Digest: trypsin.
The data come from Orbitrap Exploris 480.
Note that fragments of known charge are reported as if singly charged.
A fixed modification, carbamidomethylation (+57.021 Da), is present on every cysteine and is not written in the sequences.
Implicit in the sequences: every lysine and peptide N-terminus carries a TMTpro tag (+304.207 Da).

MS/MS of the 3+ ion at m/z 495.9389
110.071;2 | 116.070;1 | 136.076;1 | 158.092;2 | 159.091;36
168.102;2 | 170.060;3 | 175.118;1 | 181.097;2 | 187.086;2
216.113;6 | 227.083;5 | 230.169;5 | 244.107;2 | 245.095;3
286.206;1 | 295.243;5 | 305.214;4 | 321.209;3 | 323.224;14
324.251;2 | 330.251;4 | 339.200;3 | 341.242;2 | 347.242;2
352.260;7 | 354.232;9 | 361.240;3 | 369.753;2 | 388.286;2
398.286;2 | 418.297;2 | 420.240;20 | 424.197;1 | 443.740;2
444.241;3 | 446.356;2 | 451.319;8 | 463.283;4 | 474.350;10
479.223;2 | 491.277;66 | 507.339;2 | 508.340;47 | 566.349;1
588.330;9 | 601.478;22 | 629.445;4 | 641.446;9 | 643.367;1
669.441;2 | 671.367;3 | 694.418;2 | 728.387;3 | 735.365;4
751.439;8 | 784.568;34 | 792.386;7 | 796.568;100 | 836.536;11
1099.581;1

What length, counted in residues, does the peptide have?
8 residues in total.

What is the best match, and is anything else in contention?
- DAPM(ox)GWGK (0.99)

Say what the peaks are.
{"y1": 451.319, "y2": 508.340, "y3": 694.418, "y4": 751.439, "b1": 420.240, "b2": 491.277, "b3": 588.330, "b4": 735.365, "b5": 792.386, "y3-NH3 2+": 339.200, "b4-CH4SO": 671.367, "b5-CH4SO": 728.387, "a2": 463.283, "int GW-CO": 216.113, "int GW": 244.107, "int PM(ox)": 245.095, "imm W": 159.091, "cleaved tag": 305.214}

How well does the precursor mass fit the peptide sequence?
Referenced to the computed m/z of 495.9387, the error is +0.4 ppm.

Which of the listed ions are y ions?
y1, y2, y3 and y4.